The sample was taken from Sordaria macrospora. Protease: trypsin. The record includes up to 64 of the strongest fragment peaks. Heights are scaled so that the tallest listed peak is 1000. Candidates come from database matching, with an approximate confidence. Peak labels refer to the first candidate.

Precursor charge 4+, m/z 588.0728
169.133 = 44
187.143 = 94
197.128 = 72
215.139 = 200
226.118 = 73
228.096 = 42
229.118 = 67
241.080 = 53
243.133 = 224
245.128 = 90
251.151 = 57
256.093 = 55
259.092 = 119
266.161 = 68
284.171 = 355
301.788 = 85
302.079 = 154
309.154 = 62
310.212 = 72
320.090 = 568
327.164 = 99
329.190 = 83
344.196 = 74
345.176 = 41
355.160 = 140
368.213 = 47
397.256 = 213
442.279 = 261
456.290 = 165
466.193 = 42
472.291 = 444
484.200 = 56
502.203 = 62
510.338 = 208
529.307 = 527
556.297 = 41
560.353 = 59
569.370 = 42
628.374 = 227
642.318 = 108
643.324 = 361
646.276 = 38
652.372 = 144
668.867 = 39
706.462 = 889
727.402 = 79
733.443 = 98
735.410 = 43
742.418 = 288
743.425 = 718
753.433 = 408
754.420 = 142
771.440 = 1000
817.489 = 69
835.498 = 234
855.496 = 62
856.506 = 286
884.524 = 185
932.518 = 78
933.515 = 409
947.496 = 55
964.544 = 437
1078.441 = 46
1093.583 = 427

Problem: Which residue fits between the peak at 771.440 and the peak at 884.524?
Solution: The residue matching the gap of 113.084 is leucine or isoleucine (L/I), residue mass 113.084.

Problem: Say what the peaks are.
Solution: 284.171 [y2]; 397.256 [y3]; 510.338 [y4]; 706.462 [y6]; 835.498 [y7]; 964.544 [y8]; 1093.583 [y9]; 668.867 [y12^2+]; 472.291 [b4]; 771.440 [b7]; 884.524 [b8]; 266.161 [y2-H2O]; 817.489 [y7-H2O]; 652.372 [b6-H2O]; 753.433 [b7-H2O]; 754.420 [b7-NH3]; 169.133 [internal VP-CO]; 187.143 [internal TI-CO]; 197.128 [internal VP]; 215.139 [internal TI]; 229.118 [internal VE]; 241.080 [internal EE-H2O]; 243.133 [internal IE]; 245.128 [internal PF]; 251.151 [internal IH]; 259.092 [internal EE]; 310.212 [internal PVI]; 344.196 [internal PFV]; 560.353 [internal PVIIH]

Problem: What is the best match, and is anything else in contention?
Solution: KPFVPTTIEGSVEEEPVIIHK, near certain, 99%

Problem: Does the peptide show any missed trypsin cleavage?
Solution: None present.

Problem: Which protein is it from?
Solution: PPM-type phosphatase domain-containing protein (SMACR_12795, A0A8S8ZX56), residues 576 to 596.

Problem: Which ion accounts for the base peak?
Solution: The peak at m/z 771.440 belongs to b7, i.e. the first 7 residues (KPFVPTT), charge 1+.

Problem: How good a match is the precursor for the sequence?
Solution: -0.3 ppm, based on a calculated m/z of 588.0730.